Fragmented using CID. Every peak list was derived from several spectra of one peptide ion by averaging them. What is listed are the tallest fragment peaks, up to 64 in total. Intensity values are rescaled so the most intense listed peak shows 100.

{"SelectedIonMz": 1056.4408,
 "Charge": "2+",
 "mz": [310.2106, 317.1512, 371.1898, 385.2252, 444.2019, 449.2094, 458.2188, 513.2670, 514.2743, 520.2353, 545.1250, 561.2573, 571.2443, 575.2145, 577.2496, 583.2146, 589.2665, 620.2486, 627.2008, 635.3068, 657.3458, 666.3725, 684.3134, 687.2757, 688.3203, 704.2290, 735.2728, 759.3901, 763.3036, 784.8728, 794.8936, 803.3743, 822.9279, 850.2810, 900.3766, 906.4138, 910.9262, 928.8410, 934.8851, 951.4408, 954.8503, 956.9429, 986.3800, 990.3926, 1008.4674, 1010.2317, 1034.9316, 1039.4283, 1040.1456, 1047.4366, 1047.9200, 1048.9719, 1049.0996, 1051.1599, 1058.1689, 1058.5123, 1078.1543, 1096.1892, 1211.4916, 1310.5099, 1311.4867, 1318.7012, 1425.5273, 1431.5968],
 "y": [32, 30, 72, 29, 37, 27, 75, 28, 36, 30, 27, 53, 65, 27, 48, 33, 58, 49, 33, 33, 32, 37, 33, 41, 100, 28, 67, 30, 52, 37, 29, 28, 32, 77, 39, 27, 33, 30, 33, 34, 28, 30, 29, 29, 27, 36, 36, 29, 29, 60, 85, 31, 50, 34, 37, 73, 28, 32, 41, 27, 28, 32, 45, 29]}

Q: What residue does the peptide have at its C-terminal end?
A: Lysine, written K.

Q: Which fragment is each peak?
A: {"y5": 620.2486, "y6 +D": 735.2728, "y7 +D": 850.2810, "y11": 1310.5099, "y16 2+": 928.8410, "b4": 371.1898, "b5 +S": 458.2188, "b6 +M": 589.2665, "b7 +V": 688.3203, "b6-H2O": 571.2443, "b9-NH3": 900.3766, "a6": 561.2573, "parent-H2O 2+": 1047.4366, "parent-NH3 2+": 1047.9200, "NDTL internal": 444.2019}

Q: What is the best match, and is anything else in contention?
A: AAIDSMVNDTLMDDDDNEK
Assignment confidence: 99%

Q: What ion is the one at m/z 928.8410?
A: The identity of the m/z 928.8410 peak is y16 2+: the last 16 residues (DSMVNDTLMDDDDNEK), charge 2+.